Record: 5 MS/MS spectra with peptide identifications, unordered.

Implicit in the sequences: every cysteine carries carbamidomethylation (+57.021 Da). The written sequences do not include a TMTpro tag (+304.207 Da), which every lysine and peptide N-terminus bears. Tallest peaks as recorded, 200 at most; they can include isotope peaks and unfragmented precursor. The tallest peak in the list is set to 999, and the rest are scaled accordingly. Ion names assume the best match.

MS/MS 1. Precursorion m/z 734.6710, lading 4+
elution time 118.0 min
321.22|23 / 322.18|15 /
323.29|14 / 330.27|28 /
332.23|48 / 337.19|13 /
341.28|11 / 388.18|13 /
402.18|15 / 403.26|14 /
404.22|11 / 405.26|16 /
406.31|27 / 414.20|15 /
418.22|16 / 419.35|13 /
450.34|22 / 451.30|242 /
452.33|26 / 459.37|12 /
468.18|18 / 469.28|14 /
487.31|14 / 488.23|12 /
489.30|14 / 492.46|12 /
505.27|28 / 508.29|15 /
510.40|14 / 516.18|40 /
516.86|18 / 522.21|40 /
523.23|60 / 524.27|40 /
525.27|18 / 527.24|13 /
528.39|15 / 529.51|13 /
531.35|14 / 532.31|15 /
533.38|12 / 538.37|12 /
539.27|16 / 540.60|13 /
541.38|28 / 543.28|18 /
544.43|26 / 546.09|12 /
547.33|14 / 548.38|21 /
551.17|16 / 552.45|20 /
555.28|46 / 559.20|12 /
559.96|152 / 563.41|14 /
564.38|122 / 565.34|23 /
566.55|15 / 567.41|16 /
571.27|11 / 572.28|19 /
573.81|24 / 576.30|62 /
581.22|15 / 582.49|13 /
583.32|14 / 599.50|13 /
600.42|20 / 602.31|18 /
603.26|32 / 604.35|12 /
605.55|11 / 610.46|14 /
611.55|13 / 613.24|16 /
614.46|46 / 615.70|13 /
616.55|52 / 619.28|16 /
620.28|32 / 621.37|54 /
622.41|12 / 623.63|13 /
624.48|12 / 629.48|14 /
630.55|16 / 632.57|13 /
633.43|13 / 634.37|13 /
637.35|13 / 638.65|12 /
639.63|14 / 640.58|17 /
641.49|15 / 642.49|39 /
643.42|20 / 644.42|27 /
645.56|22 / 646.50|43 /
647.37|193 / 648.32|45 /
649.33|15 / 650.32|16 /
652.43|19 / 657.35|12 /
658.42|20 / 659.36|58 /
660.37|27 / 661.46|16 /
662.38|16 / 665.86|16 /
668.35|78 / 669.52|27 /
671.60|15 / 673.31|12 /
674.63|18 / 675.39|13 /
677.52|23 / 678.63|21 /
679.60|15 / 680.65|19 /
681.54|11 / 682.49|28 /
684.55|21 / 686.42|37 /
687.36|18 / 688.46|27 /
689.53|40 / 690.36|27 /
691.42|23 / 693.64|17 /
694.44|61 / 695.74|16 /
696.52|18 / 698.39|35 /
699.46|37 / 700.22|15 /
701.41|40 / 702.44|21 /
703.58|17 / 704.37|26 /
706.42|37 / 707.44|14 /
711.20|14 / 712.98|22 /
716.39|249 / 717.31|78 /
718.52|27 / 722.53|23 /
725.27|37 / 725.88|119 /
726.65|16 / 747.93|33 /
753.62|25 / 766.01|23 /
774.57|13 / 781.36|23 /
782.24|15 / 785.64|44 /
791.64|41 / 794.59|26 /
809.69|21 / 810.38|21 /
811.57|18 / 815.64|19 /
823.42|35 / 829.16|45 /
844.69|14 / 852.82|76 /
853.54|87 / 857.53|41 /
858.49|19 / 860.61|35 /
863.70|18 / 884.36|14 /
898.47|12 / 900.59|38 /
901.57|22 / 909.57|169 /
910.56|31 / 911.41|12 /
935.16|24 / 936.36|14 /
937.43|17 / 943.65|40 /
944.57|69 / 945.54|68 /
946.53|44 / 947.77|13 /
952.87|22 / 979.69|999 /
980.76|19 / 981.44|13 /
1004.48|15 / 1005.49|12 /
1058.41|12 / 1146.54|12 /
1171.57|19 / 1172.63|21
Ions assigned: 451.30 [y1+ +K], 564.38 [y2+ +L], 677.52 [y3+ +L], 559.96 [y7++], 647.37 [b3+ +QTL], 857.53 [b5+ +PI], 944.57 [b6+ +S], 909.57 [b16++], 716.39 [a4+], 452.33 [y1+ isotope], 565.34 [y2+ isotope], 648.32 [b3+ isotope], 858.49 [b5+ isotope]
Leading candidate: QTLPISGSQTGSSGVISPQELLK - firm, 99%

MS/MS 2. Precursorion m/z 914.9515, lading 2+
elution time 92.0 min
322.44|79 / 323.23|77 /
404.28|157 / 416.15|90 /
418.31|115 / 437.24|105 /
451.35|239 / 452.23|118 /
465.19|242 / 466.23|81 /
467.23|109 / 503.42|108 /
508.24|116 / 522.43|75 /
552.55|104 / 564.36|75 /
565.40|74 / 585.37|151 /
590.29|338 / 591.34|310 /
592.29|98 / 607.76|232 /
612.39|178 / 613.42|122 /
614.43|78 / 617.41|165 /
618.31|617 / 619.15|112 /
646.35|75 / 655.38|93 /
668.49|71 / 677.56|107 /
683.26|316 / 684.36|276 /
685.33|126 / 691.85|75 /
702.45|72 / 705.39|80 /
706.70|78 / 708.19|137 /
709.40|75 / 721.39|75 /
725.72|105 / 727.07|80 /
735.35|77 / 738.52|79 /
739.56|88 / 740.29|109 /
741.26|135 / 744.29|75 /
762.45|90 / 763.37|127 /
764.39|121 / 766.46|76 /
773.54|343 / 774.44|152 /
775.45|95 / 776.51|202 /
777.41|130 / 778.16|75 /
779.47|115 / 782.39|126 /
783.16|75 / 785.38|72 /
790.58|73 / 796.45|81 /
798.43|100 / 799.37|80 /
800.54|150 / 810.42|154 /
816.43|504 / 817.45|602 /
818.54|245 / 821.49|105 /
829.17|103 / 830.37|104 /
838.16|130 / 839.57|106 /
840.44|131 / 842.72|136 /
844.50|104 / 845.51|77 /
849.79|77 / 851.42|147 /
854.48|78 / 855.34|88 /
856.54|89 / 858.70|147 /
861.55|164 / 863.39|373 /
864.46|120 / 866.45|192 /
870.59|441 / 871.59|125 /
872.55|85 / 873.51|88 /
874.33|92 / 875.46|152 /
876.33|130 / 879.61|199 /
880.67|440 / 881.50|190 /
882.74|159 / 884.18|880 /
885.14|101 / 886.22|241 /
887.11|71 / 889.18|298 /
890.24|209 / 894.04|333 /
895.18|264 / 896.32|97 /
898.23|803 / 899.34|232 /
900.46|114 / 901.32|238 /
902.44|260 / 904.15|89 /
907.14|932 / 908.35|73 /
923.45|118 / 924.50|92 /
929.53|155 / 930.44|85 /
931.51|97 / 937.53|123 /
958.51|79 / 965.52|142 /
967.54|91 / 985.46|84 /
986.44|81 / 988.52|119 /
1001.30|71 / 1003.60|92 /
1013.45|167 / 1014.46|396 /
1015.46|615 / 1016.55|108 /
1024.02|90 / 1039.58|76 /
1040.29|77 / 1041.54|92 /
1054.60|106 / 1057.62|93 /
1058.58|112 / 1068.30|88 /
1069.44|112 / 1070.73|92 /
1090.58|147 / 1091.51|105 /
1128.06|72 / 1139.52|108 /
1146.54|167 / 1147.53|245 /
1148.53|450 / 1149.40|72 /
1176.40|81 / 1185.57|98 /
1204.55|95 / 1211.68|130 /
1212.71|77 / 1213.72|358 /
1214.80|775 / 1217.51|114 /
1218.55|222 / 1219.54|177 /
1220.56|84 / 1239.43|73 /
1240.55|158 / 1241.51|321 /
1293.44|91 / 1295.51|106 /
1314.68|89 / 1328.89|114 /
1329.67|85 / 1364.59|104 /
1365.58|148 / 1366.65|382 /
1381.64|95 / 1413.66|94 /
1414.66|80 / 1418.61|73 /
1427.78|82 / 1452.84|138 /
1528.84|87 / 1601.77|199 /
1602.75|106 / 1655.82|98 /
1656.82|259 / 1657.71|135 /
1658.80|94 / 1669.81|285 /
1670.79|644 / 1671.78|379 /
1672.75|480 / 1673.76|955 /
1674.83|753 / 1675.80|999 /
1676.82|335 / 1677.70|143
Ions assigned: 416.15 [y3+ +LQR], 503.42 [y4+ +S], 590.29 [y5+ +S], 816.43 [y7+ +PE], 929.53 [y8+ +L], 1146.54 [y10+ +GC], 1217.51 [y11+ +A], 1364.59 [y12+ +F], 465.19 [b1+ +C], 612.39 [b2+ +F], 683.26 [b3+ +A], 740.29 [b4+ +G], 1013.45 [b6+ +CL], 1239.43 [b8+ +PE], 1413.66 [b10+ +SS], 702.45 [y6-NH3+], 437.24 [a1+], 655.38 [a3+], 466.23 [b1+ isotope], 930.44 [y8+ isotope], 1414.66 [b10+ isotope]
Leading candidate: CFAGCLPESSLQR - good, 90%

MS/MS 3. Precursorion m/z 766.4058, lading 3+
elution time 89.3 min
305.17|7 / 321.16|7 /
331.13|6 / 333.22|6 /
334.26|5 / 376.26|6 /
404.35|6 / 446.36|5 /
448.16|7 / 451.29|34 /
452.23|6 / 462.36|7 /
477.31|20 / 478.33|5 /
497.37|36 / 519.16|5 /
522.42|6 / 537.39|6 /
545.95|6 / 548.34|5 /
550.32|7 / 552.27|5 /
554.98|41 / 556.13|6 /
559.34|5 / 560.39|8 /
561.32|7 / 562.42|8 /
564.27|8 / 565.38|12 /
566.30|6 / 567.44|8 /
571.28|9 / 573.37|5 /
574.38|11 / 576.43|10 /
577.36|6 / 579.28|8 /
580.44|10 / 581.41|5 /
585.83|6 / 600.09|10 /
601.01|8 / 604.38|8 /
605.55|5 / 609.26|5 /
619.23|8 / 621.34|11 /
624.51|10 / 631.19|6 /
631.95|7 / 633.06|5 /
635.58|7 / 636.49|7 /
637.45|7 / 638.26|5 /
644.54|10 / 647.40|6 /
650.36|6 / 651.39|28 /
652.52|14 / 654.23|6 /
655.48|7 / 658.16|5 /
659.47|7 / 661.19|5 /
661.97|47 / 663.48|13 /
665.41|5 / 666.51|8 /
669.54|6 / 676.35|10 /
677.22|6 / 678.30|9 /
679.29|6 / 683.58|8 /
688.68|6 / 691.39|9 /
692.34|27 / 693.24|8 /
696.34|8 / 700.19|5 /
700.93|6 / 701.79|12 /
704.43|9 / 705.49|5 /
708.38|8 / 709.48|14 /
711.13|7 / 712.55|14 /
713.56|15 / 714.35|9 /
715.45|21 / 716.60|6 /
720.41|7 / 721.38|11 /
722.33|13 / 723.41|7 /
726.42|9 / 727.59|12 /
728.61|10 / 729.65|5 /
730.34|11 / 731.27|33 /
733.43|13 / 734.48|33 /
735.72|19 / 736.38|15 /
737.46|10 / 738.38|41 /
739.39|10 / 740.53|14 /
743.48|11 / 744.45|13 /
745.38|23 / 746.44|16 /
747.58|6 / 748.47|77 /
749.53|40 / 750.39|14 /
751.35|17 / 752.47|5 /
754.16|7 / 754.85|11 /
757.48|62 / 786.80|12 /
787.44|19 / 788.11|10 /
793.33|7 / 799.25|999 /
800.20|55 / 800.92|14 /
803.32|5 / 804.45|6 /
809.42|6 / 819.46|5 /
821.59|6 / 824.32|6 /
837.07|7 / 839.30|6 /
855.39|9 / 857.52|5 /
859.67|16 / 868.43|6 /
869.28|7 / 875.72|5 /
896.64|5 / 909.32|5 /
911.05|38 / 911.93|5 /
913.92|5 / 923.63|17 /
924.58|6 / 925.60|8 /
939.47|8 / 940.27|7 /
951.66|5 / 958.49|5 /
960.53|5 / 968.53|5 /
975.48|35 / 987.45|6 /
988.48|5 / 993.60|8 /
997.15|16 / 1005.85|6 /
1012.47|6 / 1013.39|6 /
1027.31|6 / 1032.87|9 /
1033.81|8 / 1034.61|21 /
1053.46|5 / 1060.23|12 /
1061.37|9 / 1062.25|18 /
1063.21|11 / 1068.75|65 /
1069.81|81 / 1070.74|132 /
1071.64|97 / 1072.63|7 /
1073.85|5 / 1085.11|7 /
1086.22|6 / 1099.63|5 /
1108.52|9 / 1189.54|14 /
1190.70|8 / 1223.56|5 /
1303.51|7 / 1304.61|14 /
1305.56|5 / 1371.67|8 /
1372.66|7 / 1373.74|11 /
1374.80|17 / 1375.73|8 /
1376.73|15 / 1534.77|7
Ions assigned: 497.37 [y5++], 554.98 [y6++ +D], 661.97 [y8++ +VD], 911.05 [y14++], 477.31 [b2+ +GD], 692.34 [b5+ +SGA], 975.48 [b8+ +APD], 745.38 [b6-H2O+], 478.33 [b2+ isotope], 693.24 [b5+ isotope]
Leading candidate: GDSGAAPDVDDKLCLR - good, 90%

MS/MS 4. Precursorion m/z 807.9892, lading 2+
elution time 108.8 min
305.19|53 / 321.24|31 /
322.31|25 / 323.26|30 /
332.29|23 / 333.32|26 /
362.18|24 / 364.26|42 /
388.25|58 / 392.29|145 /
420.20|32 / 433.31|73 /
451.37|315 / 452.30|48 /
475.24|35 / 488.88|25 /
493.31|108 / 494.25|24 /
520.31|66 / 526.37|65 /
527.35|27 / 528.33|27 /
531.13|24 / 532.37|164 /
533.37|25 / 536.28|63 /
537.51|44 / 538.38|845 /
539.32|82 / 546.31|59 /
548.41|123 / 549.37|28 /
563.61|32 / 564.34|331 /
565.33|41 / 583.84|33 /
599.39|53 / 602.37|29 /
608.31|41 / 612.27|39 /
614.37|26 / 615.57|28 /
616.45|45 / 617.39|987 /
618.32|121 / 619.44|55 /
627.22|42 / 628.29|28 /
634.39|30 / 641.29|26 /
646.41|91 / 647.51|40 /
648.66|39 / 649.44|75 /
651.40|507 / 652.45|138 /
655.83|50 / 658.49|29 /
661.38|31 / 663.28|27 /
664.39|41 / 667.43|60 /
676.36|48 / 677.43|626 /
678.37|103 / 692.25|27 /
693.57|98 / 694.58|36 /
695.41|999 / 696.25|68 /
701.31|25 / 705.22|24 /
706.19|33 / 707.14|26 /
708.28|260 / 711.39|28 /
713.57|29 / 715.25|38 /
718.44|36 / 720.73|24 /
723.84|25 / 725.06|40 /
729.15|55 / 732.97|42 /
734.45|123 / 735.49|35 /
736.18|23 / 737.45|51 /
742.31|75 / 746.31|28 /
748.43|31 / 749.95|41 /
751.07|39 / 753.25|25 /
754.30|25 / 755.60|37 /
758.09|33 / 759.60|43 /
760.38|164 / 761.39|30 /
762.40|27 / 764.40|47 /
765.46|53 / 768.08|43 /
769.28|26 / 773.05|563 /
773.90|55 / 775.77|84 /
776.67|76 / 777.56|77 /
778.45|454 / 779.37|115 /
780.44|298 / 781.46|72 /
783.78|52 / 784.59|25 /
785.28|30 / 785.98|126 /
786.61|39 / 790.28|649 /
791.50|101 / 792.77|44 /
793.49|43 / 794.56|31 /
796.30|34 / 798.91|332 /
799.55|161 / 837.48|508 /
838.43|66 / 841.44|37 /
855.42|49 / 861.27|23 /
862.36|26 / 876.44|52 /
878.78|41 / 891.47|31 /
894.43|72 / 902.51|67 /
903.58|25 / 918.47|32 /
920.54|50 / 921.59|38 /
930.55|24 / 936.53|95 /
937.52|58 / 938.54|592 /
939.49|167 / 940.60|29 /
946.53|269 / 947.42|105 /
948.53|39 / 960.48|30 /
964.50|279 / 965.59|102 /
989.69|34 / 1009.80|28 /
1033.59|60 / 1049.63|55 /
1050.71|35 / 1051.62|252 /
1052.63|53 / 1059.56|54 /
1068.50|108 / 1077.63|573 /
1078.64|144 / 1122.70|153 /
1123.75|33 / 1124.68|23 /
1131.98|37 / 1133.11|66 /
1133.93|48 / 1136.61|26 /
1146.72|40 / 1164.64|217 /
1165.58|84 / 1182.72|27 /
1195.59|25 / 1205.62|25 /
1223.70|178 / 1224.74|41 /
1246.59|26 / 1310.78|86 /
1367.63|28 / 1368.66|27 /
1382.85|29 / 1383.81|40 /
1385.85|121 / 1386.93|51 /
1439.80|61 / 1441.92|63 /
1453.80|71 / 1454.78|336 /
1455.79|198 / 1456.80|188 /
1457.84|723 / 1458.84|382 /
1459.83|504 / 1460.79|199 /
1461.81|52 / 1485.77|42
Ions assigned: 451.37 [y1+ +K], 538.38 [y2+ +S], 651.40 [y3+ +L], 837.48 [y4+ +W], 938.54 [y5+ +T], 1051.62 [y6+ +L], 1122.70 [y7+ +A], 1223.70 [y8+ +T], 392.29 [b1+ +S], 493.31 [b2+ +T], 564.34 [b3+ +A], 677.43 [b4+ +L], 778.45 [b5+ +T], 964.50 [b6+ +W], 1077.63 [b7+ +L], 1164.64 [b8+ +S], 433.31 [y1-H2O+], 520.31 [y2-H2O+], 634.39 [y3-NH3+], 920.54 [y5-H2O+], 1033.59 [y6-H2O+], 475.24 [b2-H2O+], 546.31 [b3-H2O+], 760.38 [b5-H2O+], 946.53 [b6-H2O+], 1059.56 [b7-H2O+], 364.26 [a1+], 536.28 [a3+], 936.53 [a6+], 798.91 [p-H2O++], 452.30 [y1+ isotope], 494.25 [b2+ isotope], 539.32 [y2+ isotope], 565.33 [b3+ isotope], 652.45 [y3+ isotope], 678.37 [b4+ isotope], 761.39 [b5-H2O+ isotope], 779.37 [b5+ isotope], 838.43 [y4+ isotope], 939.49 [y5+ isotope], 947.42 [b6-H2O+ isotope], 965.59 [b6+ isotope], 1052.63 [y6+ isotope], 1078.64 [b7+ isotope], 1123.75 [y7+ isotope], 1165.58 [b8+ isotope], 1224.74 [y8+ isotope]
Leading candidate: STALTWLSK - firm, 99%

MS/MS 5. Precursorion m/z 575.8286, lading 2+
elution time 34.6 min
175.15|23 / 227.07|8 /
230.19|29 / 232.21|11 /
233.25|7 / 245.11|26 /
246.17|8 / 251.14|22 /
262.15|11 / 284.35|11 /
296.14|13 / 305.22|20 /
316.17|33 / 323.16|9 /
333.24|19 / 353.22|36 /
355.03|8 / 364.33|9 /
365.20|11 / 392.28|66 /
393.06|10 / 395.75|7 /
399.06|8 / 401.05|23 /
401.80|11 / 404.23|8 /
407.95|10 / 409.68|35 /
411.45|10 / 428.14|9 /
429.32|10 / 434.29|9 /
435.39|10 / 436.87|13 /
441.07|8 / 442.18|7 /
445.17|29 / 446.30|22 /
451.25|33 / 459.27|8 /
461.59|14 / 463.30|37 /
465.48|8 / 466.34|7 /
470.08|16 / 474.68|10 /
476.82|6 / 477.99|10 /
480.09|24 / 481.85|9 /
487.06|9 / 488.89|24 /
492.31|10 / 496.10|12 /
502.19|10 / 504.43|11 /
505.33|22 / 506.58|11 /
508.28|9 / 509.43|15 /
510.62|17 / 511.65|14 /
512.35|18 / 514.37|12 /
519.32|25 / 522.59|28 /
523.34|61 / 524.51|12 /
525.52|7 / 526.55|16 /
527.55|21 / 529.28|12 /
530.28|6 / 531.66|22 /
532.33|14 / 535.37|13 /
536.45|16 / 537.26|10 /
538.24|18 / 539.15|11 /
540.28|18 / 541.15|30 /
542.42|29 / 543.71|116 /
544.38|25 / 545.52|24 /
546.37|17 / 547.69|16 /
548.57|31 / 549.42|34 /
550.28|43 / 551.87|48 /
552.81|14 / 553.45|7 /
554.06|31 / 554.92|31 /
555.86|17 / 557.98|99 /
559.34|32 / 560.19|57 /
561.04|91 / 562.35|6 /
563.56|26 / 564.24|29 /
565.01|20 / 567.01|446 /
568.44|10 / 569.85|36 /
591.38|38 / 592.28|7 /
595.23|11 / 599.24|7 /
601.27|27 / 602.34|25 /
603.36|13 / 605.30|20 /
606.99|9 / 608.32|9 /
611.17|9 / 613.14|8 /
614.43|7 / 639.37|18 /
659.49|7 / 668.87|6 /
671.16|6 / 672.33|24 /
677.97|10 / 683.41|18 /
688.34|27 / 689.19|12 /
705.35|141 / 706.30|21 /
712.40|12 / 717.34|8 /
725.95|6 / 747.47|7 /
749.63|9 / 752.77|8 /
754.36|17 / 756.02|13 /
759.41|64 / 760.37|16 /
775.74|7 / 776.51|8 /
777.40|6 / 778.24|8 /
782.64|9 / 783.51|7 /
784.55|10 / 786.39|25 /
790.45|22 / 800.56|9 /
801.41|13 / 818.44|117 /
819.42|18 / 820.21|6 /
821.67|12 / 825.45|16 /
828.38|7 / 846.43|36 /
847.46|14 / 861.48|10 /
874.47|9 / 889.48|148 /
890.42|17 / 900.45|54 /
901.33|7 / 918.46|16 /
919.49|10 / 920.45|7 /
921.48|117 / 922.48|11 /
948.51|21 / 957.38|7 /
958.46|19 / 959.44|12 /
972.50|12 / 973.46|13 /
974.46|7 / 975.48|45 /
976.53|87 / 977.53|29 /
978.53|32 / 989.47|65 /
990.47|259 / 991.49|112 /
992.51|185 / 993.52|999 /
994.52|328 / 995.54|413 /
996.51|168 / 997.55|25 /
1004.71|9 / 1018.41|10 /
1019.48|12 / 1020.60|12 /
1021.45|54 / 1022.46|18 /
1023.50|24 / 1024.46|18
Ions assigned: 175.15 [y1+ +R], 759.41 [y7+], 392.28 [b1+ +S], 463.30 [b2+ +A], 591.38 [b3+ +Q], 705.35 [b4+ +N], 818.44 [b5+ +L], 889.48 [b6+ +A], 976.53 [b7+ +S], 245.11 [y2-NH3+], 316.17 [y3-NH3+], 445.17 [b2-H2O+], 790.45 [a5+], 948.51 [a7+], 567.01 [p-H2O++], 592.28 [b3+ isotope], 706.30 [b4+ isotope], 760.37 [y7+ isotope], 819.42 [b5+ isotope], 890.42 [b6+ isotope], 977.53 [b7+ isotope]
Leading candidate: SAQNLASR - firm, 99%

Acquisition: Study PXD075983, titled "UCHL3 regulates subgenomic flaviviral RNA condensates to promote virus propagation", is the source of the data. The analysed material came from Homo sapiens. Biotin-labelled proteins captured on streptavidin magnetic beads, eluted by boiling, digested, TMT labelled, peptides fractionated; LC-MS/MS on Q Exactive Orbitrap. Conditions of this sample: strain: HEK293; material: streptavidin pulldown of cell lysate; extract: biotinylated proteins (BASU proximity labelling, streptavidin enrichment); mixed conditions: ZIKV sfRNA-BoxB or control RNA motif, Zika virus or mock infection. Digestion was done with trypsin. Tandem mass spectra were obtained on Q Exactive HF by means of CID fragmentation. Fragment masses are of low resolution, good to about 0.5 m/z.